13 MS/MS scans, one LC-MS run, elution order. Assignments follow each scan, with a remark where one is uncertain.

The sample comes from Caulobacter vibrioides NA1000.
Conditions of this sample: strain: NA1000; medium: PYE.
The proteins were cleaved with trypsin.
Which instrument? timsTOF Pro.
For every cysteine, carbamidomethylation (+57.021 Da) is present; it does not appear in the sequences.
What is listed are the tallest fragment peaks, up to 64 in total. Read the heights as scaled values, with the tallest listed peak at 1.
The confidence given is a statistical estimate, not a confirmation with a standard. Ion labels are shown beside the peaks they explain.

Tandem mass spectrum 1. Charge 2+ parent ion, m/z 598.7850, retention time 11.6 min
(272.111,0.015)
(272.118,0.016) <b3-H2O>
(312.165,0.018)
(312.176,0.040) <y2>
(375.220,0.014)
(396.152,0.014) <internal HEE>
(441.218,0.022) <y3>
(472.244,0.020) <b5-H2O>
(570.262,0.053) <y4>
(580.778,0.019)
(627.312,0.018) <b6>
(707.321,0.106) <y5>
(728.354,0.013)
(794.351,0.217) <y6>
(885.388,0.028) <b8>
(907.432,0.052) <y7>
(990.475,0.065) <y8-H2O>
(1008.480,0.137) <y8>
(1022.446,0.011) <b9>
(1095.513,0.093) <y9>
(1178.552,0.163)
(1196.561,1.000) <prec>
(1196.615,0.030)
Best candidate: TSTLSHEEHR (confidence 0.99)
Elemental formula: C48H77N17O19; Matched intensity: 87%; Source protein: 4-hydroxy-tetrahydrodipicolinate synthase (dapA, Q9A900); Neutral mass: 1195.555 Da

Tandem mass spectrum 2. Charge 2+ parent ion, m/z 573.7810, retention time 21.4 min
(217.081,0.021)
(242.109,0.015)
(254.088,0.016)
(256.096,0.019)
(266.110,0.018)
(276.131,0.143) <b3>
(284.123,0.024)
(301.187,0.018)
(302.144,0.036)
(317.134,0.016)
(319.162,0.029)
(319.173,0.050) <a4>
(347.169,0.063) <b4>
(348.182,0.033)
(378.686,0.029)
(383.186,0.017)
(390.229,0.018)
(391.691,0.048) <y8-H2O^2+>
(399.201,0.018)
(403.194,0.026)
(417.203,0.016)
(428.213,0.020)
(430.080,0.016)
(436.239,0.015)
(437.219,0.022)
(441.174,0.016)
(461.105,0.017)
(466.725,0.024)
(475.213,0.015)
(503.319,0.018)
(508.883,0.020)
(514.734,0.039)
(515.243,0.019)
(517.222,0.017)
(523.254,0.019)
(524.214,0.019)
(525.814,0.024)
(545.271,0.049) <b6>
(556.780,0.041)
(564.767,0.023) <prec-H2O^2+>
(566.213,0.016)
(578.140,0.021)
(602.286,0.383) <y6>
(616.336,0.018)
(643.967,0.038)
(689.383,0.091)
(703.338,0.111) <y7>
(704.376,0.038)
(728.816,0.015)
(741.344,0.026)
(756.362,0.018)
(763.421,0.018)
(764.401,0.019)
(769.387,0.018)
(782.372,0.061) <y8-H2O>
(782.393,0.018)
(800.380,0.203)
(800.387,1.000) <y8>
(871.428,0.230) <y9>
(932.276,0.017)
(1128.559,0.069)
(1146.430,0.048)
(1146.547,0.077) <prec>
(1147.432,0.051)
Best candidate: AGFAPTPGSADR (confidence 0.85)
Elemental formula: C49H75N15O17; Matched intensity: 60%; Source protein: Glutathione S-transferase (CCNA_01602, A0A0H3C8D0); Neutral mass: 1145.547 Da

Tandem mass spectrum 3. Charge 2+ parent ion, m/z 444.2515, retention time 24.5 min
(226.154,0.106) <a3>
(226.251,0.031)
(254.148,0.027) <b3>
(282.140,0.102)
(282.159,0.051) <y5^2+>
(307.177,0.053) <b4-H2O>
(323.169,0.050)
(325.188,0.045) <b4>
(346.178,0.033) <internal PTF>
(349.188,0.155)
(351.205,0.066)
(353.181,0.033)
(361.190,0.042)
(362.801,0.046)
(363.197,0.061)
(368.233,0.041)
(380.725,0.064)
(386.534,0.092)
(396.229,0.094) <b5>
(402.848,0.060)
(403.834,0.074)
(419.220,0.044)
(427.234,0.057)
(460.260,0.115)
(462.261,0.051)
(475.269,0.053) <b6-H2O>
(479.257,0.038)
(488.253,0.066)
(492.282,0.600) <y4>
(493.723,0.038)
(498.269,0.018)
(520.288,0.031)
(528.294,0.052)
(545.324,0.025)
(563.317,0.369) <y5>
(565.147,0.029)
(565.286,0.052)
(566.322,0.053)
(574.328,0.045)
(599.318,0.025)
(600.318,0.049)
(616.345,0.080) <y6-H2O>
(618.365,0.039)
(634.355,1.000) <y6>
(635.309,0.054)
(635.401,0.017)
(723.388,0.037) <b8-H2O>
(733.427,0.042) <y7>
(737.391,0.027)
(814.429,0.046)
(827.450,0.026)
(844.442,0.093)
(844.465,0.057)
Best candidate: AT(-h2o)VAAPTFK (confidence 0.90)
Elemental formula: C42H66N10O11; Matched intensity: 56%; Source protein: Autotransporter protein (CCNA_00290, A0A0H3C5K7); Neutral mass: 886.488 Da

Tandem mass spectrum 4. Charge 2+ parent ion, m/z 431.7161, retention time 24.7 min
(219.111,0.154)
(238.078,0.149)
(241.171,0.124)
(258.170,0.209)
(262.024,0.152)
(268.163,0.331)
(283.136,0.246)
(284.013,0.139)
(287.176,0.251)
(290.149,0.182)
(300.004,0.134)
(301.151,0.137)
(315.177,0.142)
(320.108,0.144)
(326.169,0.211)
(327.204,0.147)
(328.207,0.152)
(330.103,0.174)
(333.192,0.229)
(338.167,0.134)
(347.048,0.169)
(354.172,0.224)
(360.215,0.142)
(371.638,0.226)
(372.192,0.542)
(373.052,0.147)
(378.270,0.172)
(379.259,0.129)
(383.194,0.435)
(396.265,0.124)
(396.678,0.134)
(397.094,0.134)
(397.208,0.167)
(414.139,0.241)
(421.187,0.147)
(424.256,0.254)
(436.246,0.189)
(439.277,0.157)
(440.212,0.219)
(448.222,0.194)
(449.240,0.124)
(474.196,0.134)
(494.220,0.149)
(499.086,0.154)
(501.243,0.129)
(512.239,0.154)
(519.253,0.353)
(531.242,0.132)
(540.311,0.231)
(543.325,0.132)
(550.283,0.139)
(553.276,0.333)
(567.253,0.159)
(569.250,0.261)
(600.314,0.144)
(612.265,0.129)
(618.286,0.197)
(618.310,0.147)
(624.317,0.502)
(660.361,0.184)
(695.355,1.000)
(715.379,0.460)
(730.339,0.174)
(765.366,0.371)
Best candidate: none found
Neutral mass: 861.418 Da

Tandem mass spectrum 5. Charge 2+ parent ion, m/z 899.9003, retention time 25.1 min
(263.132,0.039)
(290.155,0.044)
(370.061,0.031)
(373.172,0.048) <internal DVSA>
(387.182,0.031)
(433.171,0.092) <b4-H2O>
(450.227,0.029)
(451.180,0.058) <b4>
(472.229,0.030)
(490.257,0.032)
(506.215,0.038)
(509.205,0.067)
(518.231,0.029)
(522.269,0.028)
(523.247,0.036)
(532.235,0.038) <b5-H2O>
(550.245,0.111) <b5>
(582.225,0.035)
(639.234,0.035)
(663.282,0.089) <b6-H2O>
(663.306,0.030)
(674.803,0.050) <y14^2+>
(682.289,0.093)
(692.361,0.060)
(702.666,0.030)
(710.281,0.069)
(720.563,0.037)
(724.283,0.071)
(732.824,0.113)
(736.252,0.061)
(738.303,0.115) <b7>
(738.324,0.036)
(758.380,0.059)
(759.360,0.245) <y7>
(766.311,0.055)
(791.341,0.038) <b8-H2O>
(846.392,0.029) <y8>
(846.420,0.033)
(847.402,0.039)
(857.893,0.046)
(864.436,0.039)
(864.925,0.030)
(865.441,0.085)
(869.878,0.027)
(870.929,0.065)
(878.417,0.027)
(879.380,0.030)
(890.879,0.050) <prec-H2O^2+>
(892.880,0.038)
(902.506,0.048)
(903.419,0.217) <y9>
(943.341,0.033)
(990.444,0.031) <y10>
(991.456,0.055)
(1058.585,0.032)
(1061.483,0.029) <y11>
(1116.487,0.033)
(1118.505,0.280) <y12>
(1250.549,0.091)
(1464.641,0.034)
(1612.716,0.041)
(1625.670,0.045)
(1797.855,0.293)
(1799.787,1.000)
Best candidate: YATDVMGASGSPDVSADR (confidence 0.90)
Elemental formula: C73H115N21O30S; Matched intensity: 31%; Source protein: TonB-dependent outer membrane receptor (CCNA_01034, A0A0H3C8G9); Neutral mass: 1797.786 Da

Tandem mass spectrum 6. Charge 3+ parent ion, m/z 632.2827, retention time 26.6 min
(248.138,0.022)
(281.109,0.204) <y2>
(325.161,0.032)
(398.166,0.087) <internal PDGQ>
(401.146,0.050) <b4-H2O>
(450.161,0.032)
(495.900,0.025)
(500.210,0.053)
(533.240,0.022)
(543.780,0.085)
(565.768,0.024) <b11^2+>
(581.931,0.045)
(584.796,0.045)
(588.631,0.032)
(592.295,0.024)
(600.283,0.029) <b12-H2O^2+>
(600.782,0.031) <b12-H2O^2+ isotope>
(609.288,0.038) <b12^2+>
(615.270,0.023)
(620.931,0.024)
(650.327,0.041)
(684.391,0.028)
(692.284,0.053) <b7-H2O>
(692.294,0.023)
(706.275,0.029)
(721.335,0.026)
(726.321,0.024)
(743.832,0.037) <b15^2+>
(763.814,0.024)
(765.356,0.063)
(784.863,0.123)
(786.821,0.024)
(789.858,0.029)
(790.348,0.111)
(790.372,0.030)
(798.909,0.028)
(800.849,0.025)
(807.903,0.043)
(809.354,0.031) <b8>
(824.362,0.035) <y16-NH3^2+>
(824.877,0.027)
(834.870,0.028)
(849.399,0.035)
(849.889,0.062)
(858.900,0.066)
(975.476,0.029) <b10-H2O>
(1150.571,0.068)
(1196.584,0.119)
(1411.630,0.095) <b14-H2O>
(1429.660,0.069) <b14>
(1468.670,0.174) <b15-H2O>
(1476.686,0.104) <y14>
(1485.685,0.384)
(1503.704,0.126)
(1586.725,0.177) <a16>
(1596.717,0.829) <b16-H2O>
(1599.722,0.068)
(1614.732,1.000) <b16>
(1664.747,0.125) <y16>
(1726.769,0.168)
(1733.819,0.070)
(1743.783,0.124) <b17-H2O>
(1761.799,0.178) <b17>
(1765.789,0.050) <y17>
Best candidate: ETGMPHGVIAHSPDGQFD (confidence 0.99)
Elemental formula: C81H119N23O28S; Matched intensity: 60%; Source protein: Carbamoyl phosphate synthase small chain (carA, Q9A4J7); Neutral mass: 1893.826 Da

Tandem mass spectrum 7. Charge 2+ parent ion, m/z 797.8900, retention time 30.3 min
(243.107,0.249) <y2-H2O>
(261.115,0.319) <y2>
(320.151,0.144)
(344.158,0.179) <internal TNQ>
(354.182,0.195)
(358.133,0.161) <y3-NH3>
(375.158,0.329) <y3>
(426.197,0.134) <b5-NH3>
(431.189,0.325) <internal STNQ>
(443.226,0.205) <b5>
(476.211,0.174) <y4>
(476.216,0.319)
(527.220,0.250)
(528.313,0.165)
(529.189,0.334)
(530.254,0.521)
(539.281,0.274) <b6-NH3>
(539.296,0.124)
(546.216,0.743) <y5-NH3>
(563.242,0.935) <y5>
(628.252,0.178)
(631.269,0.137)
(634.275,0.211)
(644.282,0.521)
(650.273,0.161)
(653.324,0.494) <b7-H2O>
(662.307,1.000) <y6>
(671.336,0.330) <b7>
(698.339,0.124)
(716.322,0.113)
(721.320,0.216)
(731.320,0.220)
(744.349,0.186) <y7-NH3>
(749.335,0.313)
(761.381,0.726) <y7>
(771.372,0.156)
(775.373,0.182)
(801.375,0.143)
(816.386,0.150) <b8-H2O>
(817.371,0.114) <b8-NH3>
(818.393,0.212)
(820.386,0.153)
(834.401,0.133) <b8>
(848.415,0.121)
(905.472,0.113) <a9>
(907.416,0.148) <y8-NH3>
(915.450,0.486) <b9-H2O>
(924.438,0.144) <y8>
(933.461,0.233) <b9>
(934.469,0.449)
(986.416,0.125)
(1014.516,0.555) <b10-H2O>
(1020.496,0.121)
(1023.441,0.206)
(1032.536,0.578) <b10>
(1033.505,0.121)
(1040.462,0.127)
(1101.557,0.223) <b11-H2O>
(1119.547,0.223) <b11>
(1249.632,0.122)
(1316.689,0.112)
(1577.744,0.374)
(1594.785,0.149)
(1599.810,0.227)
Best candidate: LANGSIDYVVSTNQN (confidence 0.99)
Elemental formula: C67H107N19O26; Matched intensity: 57%; Source protein: TonB-dependent receptor (CCNA_02910, A0A0H3CBS1); Neutral mass: 1593.765 Da

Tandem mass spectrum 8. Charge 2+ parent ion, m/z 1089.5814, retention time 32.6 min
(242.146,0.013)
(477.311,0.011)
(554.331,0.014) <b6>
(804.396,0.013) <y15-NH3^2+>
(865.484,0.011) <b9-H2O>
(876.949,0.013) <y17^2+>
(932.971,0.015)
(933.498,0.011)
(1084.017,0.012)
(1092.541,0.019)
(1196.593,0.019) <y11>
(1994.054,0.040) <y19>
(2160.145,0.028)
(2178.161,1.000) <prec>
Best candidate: ALIQGADTLVTQGAVQSNHVR (confidence 0.60)
Neutral mass: 2177.148 Da

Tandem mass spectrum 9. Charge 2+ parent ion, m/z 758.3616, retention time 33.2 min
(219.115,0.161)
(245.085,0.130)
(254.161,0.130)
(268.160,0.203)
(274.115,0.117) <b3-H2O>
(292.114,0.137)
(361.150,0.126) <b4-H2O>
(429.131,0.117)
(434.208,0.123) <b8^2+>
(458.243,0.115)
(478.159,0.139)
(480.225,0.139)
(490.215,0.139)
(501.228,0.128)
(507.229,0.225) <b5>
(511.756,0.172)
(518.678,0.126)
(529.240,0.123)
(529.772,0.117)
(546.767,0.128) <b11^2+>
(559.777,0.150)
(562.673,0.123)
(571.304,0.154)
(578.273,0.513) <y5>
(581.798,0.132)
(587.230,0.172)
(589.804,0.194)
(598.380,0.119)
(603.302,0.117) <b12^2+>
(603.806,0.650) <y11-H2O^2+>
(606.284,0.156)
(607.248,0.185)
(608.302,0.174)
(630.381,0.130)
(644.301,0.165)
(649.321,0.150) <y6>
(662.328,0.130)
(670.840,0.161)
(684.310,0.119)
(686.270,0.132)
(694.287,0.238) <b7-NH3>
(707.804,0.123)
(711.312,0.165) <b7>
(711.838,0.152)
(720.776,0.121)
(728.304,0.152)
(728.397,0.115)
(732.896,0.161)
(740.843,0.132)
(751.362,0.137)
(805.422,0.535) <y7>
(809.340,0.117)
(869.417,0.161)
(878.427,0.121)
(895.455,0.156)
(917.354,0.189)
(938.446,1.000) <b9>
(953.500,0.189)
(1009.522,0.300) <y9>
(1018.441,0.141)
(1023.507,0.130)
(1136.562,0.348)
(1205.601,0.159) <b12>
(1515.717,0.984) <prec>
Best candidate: AGYSQGFRAPGLYE (confidence 0.50)
Neutral mass: 1514.709 Da

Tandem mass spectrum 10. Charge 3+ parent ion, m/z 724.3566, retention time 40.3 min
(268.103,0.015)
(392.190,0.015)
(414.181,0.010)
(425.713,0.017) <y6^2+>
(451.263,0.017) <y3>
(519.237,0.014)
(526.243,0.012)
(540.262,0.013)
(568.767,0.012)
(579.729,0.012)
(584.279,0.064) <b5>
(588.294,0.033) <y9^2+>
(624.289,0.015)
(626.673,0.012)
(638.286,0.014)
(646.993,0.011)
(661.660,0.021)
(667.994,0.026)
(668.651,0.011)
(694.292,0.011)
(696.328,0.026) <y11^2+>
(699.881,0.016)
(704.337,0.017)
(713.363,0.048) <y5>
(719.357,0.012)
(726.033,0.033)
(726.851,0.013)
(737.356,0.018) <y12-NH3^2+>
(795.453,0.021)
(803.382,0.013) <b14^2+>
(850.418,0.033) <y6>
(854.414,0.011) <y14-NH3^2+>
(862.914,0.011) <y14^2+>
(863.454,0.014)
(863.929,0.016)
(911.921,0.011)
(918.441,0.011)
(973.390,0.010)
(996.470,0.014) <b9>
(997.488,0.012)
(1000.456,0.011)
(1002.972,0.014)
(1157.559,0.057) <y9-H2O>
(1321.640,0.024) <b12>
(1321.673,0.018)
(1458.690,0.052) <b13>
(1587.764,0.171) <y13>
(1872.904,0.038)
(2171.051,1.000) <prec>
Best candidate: AVQ(deam)FHPVTDEPVHFDLYR (confidence 0.85)
Elemental formula: C101H143N25O29; Matched intensity: 77%; Source protein: Large ribosomal subunit protein bL25 (rplY, B8GZU9); Neutral mass: 2170.048 Da

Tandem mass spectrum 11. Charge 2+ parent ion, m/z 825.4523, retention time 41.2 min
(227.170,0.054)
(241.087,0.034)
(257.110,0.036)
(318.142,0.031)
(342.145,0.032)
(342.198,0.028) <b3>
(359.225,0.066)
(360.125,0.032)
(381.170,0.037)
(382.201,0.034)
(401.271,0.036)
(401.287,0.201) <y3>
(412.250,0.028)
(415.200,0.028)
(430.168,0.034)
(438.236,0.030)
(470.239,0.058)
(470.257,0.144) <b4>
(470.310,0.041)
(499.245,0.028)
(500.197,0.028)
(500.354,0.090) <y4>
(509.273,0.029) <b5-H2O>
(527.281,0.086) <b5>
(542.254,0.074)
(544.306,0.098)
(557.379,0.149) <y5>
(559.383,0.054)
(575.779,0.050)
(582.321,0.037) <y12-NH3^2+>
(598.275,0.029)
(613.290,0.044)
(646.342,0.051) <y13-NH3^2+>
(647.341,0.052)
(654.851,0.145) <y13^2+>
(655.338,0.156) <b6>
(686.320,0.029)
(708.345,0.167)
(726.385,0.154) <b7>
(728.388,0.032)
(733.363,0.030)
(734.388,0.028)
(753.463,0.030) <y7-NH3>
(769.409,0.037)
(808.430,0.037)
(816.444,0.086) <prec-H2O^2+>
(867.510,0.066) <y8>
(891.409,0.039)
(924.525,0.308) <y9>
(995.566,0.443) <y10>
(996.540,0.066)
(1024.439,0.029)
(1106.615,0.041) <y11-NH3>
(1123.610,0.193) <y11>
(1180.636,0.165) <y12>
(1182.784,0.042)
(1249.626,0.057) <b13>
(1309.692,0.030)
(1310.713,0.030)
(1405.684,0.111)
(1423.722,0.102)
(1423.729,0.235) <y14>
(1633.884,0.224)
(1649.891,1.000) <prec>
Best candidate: LLDQGQAGD(-h2o)NVGVLLR (confidence 0.90)
Elemental formula: C71H120N22O23; Matched intensity: 65%; Source protein: Elongation factor Tu (tufA, Q99QM0); Neutral mass: 1648.890 Da

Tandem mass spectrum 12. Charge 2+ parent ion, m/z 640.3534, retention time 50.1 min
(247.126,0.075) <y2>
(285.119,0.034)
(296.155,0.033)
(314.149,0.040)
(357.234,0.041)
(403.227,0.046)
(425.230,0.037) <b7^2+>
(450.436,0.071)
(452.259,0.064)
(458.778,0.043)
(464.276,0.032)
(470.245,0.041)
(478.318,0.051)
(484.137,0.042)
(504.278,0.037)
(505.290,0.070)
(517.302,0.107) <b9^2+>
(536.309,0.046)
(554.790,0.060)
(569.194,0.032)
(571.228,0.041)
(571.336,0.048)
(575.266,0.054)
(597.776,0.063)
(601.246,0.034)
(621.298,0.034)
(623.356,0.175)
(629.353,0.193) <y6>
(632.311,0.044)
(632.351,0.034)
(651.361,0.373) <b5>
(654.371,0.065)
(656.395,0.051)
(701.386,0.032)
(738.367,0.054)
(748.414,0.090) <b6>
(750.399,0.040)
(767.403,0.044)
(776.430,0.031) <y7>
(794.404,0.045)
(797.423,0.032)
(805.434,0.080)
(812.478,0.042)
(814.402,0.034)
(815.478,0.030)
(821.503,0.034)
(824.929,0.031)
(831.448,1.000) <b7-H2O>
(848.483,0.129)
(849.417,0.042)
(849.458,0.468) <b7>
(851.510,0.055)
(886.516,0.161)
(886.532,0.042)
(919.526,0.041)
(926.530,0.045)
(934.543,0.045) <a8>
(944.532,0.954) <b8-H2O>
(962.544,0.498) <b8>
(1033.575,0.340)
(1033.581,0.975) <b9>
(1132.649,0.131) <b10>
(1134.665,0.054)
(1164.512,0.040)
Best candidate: RYAIFPTLAVE (confidence 0.99)
Elemental formula: C61H94N14O16; Matched intensity: 63%; Source protein: Ferrichrome-iron receptor (CCNA_01856, A0A0H3C999); Neutral mass: 1278.692 Da

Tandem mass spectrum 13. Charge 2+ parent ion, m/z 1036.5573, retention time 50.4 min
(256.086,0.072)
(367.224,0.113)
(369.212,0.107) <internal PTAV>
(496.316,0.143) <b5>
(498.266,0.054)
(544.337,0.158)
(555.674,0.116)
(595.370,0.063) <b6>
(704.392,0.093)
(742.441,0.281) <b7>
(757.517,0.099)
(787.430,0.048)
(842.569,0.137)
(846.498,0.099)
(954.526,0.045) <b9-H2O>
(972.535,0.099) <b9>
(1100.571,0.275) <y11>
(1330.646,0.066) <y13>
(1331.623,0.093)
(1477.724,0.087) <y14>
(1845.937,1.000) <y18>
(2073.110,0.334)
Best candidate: ILPTAVFTEPNTGSDLGALR (confidence 0.90)
Elemental formula: C92H150N24O30; Matched intensity: 60%; Source protein: Acyl-CoA dehydrogenase (CCNA_03184, A0A0H3CAZ0); Neutral mass: 2071.100 Da